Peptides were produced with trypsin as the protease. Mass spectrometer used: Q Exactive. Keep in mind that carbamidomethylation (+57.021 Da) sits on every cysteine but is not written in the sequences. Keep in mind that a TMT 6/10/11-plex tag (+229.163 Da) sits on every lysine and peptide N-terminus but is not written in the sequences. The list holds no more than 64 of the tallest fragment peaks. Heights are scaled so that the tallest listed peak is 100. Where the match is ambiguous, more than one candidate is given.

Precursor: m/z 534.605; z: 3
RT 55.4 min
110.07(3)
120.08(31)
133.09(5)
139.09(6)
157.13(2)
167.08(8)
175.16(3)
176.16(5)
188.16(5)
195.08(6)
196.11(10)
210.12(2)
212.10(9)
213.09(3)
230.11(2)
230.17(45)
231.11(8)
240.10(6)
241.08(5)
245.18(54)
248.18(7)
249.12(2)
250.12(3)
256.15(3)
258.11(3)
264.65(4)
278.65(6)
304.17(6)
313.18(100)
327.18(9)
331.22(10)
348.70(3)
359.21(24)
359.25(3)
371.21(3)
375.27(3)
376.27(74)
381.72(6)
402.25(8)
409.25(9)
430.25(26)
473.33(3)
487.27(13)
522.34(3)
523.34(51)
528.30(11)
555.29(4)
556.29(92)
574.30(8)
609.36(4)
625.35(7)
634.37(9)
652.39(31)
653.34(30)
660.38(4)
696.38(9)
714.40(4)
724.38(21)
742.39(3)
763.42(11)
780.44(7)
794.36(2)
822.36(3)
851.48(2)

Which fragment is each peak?
376.27: y1; 523.34: y2; 652.39: y3; 780.44: y4; 851.48: y5; 359.21: b1; 430.25: b2; 487.27: b3; 822.36: b6; 359.25: y1-NH3; 634.37: y3-H2O; 763.42: y4-NH3; 381.72: y4-H2O++; 556.29: b4-H3PO4; 653.34: b5-H3PO4; 724.38: b6-H3PO4; 331.22: a1; 402.25: a2; 794.36: a6; 230.11: internal QE-CO; 240.10: internal QE-H2O; 258.11: internal QE; 120.08: Imm-F; 230.17: intact tag

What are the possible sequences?
EAGS[Phospho]PAQEFK
Probability correct: 99%
Lower-ranked matches: n/a

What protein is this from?
Protein PRRC2B (PRRC2B, Q5JSZ5), residues 610 to 619.

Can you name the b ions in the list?
b1, b2, b3 and b6.

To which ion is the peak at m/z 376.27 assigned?
The signal at m/z 376.27 is annotated y1: the last residue (K), charge 1+.